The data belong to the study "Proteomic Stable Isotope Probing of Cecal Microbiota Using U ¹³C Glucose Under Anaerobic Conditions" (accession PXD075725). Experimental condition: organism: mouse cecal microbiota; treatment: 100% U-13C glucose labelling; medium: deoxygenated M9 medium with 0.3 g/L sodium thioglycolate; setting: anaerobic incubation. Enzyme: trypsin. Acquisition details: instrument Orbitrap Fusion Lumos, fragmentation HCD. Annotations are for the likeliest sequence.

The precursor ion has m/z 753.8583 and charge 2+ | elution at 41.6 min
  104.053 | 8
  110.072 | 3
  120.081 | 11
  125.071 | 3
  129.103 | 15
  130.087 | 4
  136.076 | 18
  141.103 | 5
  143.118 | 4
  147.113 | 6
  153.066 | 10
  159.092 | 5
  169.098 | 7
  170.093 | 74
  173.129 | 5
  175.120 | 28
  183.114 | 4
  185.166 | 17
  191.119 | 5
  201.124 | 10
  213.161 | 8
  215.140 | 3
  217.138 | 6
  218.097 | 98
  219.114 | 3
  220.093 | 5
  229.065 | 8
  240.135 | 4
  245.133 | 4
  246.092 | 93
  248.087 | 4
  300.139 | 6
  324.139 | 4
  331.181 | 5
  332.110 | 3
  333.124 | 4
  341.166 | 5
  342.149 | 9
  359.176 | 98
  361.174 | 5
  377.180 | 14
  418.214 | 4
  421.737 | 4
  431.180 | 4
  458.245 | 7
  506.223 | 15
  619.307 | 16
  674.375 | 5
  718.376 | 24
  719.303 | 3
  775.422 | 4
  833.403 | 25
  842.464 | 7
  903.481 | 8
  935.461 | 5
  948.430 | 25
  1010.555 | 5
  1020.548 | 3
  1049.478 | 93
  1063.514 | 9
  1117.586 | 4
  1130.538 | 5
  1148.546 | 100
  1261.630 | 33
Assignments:
104.053 imm. M
173.129 internal VT-28
175.120 y1
183.114 internal VT-18
185.166 internal IV-28
201.124 internal VT
213.161 internal IV
217.138 internal MI-28
218.097 a2
229.065 b2-17
245.133 internal MI
246.092 b2
331.181 a3
332.110 internal TDD
341.166 b3-18
342.149 b3-17
359.176 b3
377.180 y3
431.180 internal VTDD
458.245 b4
506.223 y4
619.307 y5
718.376 y6
833.403 y7
948.430 y8
1049.478 y9
1130.538 b10
1148.546 y10
1261.630 y11
Proposed peptides:
1. NMIVTDDVIESDR - 99%
Molecular formula: C61H103N17O25S | Explained intensity: 74% | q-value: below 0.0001 | Residues whose order the peaks leave open: N1-M2, S11-D12